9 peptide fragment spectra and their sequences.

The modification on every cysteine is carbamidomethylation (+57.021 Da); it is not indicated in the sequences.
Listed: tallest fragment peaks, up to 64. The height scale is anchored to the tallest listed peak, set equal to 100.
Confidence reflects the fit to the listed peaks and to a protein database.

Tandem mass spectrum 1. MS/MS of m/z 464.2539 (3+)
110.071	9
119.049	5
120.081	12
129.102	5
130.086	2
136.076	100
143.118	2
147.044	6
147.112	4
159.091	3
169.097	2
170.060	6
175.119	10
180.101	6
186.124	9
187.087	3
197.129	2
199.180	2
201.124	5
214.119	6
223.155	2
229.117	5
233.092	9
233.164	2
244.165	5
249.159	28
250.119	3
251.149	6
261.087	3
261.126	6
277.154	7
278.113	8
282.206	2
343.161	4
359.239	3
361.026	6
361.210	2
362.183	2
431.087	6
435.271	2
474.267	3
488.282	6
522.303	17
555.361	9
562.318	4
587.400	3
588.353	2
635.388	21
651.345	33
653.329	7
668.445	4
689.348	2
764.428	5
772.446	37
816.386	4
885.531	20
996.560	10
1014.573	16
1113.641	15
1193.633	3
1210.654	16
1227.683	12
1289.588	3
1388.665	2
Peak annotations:
y1: 175.119
y3: 435.271
y4: 522.303
y5: 635.388
y6: 772.446
y7: 885.531
y8: 1014.573
y9: 1113.641
y10: 1227.683
b2: 278.113
y8-H2O: 996.560
y10-NH3: 1210.654
b2-NH3: 261.087
a2: 250.119
int NV-CO: 186.124
int LS: 201.124
int NV: 214.119
int LH-CO: 223.155
int VE: 229.117
int LH: 251.149
int NVE: 343.161
immonium H: 110.071
immonium F: 120.081
immonium Y: 136.076
What it could be:
- YNVELHLSFLR [firm, 99%]
Modifications: none; Calculated mass: 1389.7405 Da; Bond coverage: 9 of 10; Order taken from the database: F9-L10

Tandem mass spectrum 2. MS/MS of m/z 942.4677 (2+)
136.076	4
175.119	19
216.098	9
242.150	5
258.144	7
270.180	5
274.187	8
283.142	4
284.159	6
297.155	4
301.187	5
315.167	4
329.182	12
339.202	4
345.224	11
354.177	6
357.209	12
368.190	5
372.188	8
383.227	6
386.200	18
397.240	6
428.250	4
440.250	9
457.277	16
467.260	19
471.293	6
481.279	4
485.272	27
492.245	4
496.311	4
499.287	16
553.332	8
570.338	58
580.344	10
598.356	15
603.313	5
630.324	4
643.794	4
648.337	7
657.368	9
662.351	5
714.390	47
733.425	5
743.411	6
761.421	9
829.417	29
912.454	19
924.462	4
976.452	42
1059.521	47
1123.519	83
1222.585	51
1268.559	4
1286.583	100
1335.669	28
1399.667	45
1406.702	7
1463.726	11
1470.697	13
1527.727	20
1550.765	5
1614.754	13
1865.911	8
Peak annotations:
y1: 175.119
y2: 274.187
y3: 345.224
y5: 570.338
y6: 657.368
y7: 714.390
y8: 829.417
y9: 976.452
y10: 1123.519
y11: 1286.583
y11^2+: 643.794
y12: 1399.667
y13: 1470.697
y14: 1527.727
y15: 1614.754
b3: 270.180
b4: 357.209
b6: 485.272
b7: 598.356
b8: 761.421
y9-CH4SO: 912.454
y10-CH4SO: 1059.521
y11-CH4SO: 1222.585
y12-CH4SO: 1335.669
y13-CH4SO: 1406.702
y14-CH4SO: 1463.726
y15-CH4SO: 1550.765
b4-H2O: 339.202
b6-H2O: 467.260
b7-H2O: 580.344
b8-H2O: 743.411
a6: 457.277
a8: 733.425
int SGA: 216.098
int GAL: 242.150
int GLS: 258.144
int PQA: 297.155
int GLSG: 315.167
int LSGA: 329.182
immonium Y: 136.076
What it could be:
- VGLSGALYFM[Oxidation]DGSPQAVR [firm, 99%]
Modifications: oxidation on M10; Calculated mass: 1882.9247 Da; Bond coverage: 14 of 17; Order taken from the database: V1-L3, P14-Q15

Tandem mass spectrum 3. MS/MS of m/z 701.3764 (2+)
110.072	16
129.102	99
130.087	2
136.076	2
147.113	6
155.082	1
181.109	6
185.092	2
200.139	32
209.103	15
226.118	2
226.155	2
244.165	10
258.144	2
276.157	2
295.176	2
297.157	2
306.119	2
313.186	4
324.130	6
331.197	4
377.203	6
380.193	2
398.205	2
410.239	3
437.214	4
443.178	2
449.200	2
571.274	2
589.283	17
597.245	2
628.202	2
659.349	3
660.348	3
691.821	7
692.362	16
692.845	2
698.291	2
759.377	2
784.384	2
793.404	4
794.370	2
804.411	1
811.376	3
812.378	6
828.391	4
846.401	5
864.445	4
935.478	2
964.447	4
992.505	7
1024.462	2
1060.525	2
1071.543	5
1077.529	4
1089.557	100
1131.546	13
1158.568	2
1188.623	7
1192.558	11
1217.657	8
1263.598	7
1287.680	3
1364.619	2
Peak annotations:
y1: 147.113
y2: 244.165
y3: 331.197
y6: 692.362
y7: 793.404
y8: 864.445
y9: 935.478
y10: 992.505
y11: 1089.557
y12: 1217.657
b2: 185.092
b3: 313.186
b4: 410.239
b11: 1071.543
b12: 1158.568
y1-H2O: 129.102
y1-NH3: 130.087
y2-H2O: 226.155
b3-H2O: 295.176
b12-NH3^2+: 571.274
int PGA: 226.118
int PGAA: 297.157
int PGAAT: 398.205
int PTYS: 449.200
immonium Y: 136.076
What it could be:
- [Acetyl]-AAKPGAATPTYSPK [firm, 99%]
Modifications: acetylation on the N-terminus; Calculated mass: 1400.7300 Da; Bond coverage: 10 of 13; Order taken from the database: A1-A2, P9-Y11

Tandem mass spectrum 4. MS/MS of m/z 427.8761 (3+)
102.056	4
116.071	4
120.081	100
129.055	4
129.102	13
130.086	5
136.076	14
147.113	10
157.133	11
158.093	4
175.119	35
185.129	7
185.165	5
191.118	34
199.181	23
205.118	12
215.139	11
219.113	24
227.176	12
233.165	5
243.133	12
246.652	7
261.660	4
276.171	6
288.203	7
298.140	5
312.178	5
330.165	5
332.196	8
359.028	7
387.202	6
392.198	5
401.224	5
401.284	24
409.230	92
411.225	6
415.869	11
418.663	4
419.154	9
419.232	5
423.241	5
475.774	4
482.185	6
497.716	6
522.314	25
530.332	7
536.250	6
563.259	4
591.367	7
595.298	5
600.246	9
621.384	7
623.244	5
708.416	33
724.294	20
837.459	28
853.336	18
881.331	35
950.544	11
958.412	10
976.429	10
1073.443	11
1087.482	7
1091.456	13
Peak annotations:
y1: 175.119
y2: 288.203
y3: 401.284
y4: 530.332
b5: 623.244
b7: 881.331
y1-NH3: 158.093
y6-NH3^2+: 387.202
a7: 853.336
immonium E: 102.056
immonium F: 120.081
What it could be:
- TEFNMEEILR [firm, 98%]
Modifications: none; Calculated mass: 1280.6071 Da; Bond coverage: 5 of 9; Order taken from the database: T1-M5

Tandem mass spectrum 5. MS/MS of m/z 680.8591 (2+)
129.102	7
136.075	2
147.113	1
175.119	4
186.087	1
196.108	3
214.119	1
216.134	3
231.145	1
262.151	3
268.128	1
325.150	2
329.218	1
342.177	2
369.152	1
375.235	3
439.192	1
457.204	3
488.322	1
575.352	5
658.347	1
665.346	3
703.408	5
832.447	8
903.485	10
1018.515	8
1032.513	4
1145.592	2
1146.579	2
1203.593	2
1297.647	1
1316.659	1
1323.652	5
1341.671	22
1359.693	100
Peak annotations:
y1: 147.113
y9: 1032.513
y10: 1145.592
b2: 216.134
b3: 329.218
y1-H2O: 129.102
What it could be:
- SKIEAAVQNWSK [good, 90%]
Modifications: none; Calculated mass: 1359.7147 Da; Bond coverage: 3 of 11; Order taken from the database: S1-K2, E4-S11

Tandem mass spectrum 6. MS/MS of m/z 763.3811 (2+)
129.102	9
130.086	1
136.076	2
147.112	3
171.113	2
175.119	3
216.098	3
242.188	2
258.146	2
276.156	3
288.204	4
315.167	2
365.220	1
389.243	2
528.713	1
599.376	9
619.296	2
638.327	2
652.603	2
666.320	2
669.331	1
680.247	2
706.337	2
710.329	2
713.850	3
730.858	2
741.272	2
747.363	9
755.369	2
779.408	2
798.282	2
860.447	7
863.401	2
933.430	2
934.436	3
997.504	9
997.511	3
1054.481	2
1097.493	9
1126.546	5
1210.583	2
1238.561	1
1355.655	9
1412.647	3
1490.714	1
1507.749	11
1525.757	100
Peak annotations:
y1: 175.119
y2: 288.204
y6: 747.363
y7: 860.447
y8: 997.504
y9: 1126.546
y11: 1355.655
y12^2+: 713.850
b2: 171.113
b6: 666.320
b7: 779.408
b11: 1238.561
y10-NH3^2+: 619.296
y11-H2O^2+: 669.331
a6: 638.327
precursor: 1525.757
What it could be:
- VATQEHLSENELR [firm, 99%]
Modifications: none; Calculated mass: 1524.7532 Da; Bond coverage: 8 of 12; Order taken from the database: T3-Q4, S8-E11

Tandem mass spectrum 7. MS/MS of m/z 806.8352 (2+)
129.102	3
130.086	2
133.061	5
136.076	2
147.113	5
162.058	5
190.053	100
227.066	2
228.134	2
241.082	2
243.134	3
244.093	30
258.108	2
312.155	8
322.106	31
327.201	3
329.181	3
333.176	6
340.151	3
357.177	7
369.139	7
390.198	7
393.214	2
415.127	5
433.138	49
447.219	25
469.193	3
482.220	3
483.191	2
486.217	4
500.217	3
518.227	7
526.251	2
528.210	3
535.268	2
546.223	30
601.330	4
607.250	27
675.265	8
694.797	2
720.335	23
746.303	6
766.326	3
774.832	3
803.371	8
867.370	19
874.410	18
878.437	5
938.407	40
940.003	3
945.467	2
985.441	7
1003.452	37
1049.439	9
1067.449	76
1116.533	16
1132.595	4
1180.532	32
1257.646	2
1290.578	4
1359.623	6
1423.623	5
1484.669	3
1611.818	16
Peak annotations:
y1: 147.113
y3: 333.176
y4: 390.198
y5: 447.219
y6: 607.250
y7: 720.335
y8: 867.370
y9: 938.407
y10: 1067.449
y11: 1180.532
y13: 1423.623
b1: 190.053
b3: 433.138
b4: 546.223
b5: 675.265
b6: 746.303
y1-H2O: 129.102
y1-NH3: 130.086
y8-CH4SO: 803.371
y9-CH4SO: 874.410
y10-CH4SO: 1003.452
y10-H2O: 1049.439
y11-CH4SO: 1116.533
y12-H2O: 1290.578
y13-CH4SO: 1359.623
b2-CH4SO: 241.082
b3-CH4SO: 369.139
b3-H2O: 415.127
b4-H2O: 528.210
a1: 162.058
a4: 518.227
precursor-CH4SO^2+: 774.832
int IE: 243.134
int DQ: 244.093
int DQI: 357.177
int DQIE: 486.217
What it could be:
- [Acetyl]-M[Oxidation]DQIEAM[Oxidation]LCGGGEK [firm, 99%]
Modifications: acetylation on the N-terminus, oxidation on M1 and oxidation on M7; Calculated mass: 1611.6579 Da; Bond coverage: 11 of 13; Order taken from the database: D2-Q3, G12-E13

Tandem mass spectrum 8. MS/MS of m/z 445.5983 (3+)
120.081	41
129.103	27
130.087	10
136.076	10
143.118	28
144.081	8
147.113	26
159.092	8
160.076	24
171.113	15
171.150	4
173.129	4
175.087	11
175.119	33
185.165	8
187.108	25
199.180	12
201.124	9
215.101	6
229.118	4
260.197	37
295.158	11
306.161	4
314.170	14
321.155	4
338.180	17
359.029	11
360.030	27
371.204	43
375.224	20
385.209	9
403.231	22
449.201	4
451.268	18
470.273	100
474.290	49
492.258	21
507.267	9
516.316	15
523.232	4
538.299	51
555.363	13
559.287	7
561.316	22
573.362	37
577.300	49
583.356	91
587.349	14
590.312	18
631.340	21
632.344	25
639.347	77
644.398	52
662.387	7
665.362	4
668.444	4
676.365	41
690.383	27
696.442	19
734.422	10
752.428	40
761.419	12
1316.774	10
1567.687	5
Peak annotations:
y1: 175.119
y2: 338.180
y3: 451.268
y4: 538.299
y5: 639.347
y6: 752.428
b3: 371.204
b4: 470.273
b5: 583.356
b6: 696.442
y2-NH3: 321.155
y6-H2O: 734.422
a5: 555.363
a6: 668.444
int VDV: 314.170
immonium Y: 136.076
What it could be:
- RVDVILTSLYR [firm, 99%]
Modifications: none; Calculated mass: 1333.7718 Da; Bond coverage: 8 of 10; Order taken from the database: R1-D3

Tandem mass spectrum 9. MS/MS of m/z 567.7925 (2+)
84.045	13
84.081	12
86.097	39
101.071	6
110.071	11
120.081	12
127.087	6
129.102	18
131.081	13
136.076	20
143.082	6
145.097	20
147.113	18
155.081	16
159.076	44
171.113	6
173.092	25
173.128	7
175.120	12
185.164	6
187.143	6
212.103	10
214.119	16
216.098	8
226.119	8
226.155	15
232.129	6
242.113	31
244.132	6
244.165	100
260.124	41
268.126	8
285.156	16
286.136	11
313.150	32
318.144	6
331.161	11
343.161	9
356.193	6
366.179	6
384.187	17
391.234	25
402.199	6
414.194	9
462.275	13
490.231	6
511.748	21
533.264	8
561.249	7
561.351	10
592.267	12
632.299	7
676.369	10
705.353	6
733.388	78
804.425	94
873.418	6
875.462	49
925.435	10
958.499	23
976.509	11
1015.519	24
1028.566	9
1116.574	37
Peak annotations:
y1: 147.113
y2: 244.165
y3: 391.234
y4: 462.275
y6: 676.369
y7: 733.388
y8: 804.425
y9: 875.462
y10: 976.509
b2: 159.076
b3: 260.124
b4: 331.161
b5: 402.199
y1-H2O: 129.102
y2-H2O: 226.155
y10-H2O: 958.499
y11-H2O: 1015.519
b3-H2O: 242.113
b4-H2O: 313.150
b5-H2O: 384.187
b10-H2O: 873.418
a2: 131.081
a3: 232.129
int AA: 143.082
int TA-CO: 145.097
int TA-H2O: 155.081
int VA: 171.113
int TA: 173.092
int AGDV: 343.161
immonium K-NH3: 84.081
immonium F: 120.081
What it could be:
- TGTAAGDVAFPK [firm, 99%]
Modifications: none; Calculated mass: 1133.5717 Da; Bond coverage: 9 of 11; Order taken from the database: T1-G2, D7-V8

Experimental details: The sample originates from Arabidopsis thaliana. Proteolytic enzyme: trypsin. Which instrument? Q Exactive HF. The software merged each recognised isotope cluster into one peak at charge 1.